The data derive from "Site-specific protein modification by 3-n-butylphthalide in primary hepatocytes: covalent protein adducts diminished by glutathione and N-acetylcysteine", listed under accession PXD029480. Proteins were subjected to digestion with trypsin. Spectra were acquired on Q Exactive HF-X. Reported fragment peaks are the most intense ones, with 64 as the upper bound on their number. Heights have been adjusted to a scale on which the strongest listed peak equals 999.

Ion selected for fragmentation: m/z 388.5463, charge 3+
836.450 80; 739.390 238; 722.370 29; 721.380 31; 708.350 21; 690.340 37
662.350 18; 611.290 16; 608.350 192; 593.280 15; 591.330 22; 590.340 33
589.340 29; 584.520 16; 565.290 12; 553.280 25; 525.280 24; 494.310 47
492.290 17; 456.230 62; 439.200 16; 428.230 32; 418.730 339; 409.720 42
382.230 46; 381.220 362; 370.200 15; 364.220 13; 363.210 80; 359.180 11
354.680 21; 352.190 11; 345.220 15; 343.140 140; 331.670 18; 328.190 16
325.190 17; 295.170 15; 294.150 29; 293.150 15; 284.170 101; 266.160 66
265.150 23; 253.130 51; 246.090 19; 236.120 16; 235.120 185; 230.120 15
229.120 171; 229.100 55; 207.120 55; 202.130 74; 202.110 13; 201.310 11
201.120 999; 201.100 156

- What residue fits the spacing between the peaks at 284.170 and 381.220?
  With a residue mass of 97.053, proline (P) matches the gap of 97.050.

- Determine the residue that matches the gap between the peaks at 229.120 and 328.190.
  Delta = 99.070; match: valine (V) (residue mass 99.068).

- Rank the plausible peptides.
  DIVPMNLPHK, probability 99%

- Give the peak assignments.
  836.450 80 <y7>; 739.390 238 <y6>; 722.370 29 <y6-NH3>; 721.380 31 <unassigned>; 708.350 21 <unassigned>; 690.340 37 <internal-PMNLPH>
662.350 18 <unassigned>; 611.290 16 <unassigned>; 608.350 192 <y5>; 593.280 15 <unassigned>; 591.330 22 <y5-NH3>; 590.340 33 <unassigned>
589.340 29 <unassigned>; 584.520 16 <unassigned>; 565.290 12 <unassigned>; 553.280 25 <internal-PMNLP>; 525.280 24 <unassigned>; 494.310 47 <y4>
492.290 17 <unassigned>; 456.230 62 <internal-PMNL>; 439.200 16 <unassigned>; 428.230 32 <unassigned>; 418.730 339 <y7++>; 409.720 42 <unassigned>
382.230 46 <unassigned>; 381.220 362 <y3>; 370.200 15 <y6++>; 364.220 13 <unassigned>; 363.210 80 <unassigned>; 359.180 11 <unassigned>
354.680 21 <unassigned>; 352.190 11 <unassigned>; 345.220 15 <unassigned>; 343.140 140 <unassigned>; 331.670 18 <unassigned>; 328.190 16 <b3>
325.190 17 <internal-NLP>; 295.170 15 <unassigned>; 294.150 29 <unassigned>; 293.150 15 <unassigned>; 284.170 101 <y2>; 266.160 66 <y2-H2O>
265.150 23 <unassigned>; 253.130 51 <unassigned>; 246.090 19 <internal-MN>; 236.120 16 <unassigned>; 235.120 185 <internal-PH>; 230.120 15 <unassigned>
229.120 171 <b2>; 229.100 55 <internal-PM>; 207.120 55 <unassigned>; 202.130 74 <unassigned>; 202.110 13 <unassigned>; 201.310 11 <unassigned>
201.120 999 <a2>; 201.100 156 <unassigned>

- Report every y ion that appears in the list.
  y2, y3, y4, y5, y6 and y7.